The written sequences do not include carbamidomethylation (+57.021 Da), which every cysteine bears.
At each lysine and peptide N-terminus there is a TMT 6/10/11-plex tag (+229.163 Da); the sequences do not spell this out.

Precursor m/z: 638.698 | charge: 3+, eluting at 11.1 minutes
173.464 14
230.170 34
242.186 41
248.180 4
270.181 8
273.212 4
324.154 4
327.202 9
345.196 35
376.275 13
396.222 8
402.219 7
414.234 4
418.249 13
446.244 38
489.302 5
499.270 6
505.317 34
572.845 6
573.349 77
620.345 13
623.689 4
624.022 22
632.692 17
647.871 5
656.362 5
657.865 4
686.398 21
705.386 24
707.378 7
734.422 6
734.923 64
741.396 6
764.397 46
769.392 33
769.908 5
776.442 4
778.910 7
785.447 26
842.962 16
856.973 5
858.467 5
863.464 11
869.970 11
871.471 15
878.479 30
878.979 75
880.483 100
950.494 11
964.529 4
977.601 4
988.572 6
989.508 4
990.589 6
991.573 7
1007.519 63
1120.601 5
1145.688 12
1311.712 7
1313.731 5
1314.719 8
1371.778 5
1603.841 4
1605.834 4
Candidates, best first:
#1 DTPPEPAKDEK [0.99]
Chemical formula: C76[13C]12H143N16[15N]3O27 | Theoretical neutral mass: 1913.0714 Da | Intensity explained: 44% | Bonds covered: 8 of 10 | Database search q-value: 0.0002 | Source protein: Polyadenylate-binding protein (CTHT_0042990, G0SAP2) | Taxon: Chaetomium thermophilum | Neutral mass: 1913.072 Da | Residues the ladder does not order: P4-E5, P6-A7
Ion assignments:
173.464 14 ?
230.170 34 intact tag
242.186 41 ?
248.180 4 ?
270.181 8 ?
273.212 4 ?
324.154 4 internal PPE
327.202 9 ?
345.196 35 b1
376.275 13 y1
396.222 8 ?
402.219 7 ?
414.234 4 ?
418.249 13 a2
446.244 38 b2
489.302 5 y4(2+)
499.270 6 ?
505.317 34 y2
572.845 6 ?
573.349 77 y6(2+)
620.345 13 y3
623.689 4 ?
624.022 22 ?
632.692 17 p-H2O(3+)
647.871 5 b8(2+)
656.362 5 ?
657.865 4 ?
686.398 21 y8(2+)
705.386 24 b9(2+)
707.378 7 ?
734.422 6 ?
734.923 64 y9(2+)
741.396 6 a5
764.397 46 ?
769.392 33 b5
769.908 5 b10(2+)
776.442 4 y10-H2O(2+)
778.910 7 ?
785.447 26 y10(2+)
842.962 16 ?
856.973 5 ?
858.467 5 ?
863.464 11 ?
869.970 11 ?
871.471 15 ?
878.479 30 ?
878.979 75 ?
880.483 100 ?
950.494 11 ?
964.529 4 ?
977.601 4 y4
988.572 6 ?
989.508 4 ?
990.589 6 ?
991.573 7 ?
1007.519 63 ?
1120.601 5 ?
1145.688 12 y6
1311.712 7 ?
1313.731 5 ?
1314.719 8 ?
1371.778 5 y8
1603.841 4 ?
1605.834 4 ?

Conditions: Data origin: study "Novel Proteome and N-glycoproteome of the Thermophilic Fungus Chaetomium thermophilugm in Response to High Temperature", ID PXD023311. The origin of the sample is Thermochaetoides thermophila. The protease used was trypsin. How were the spectra acquired? On Q Exactive Plus, using HCD.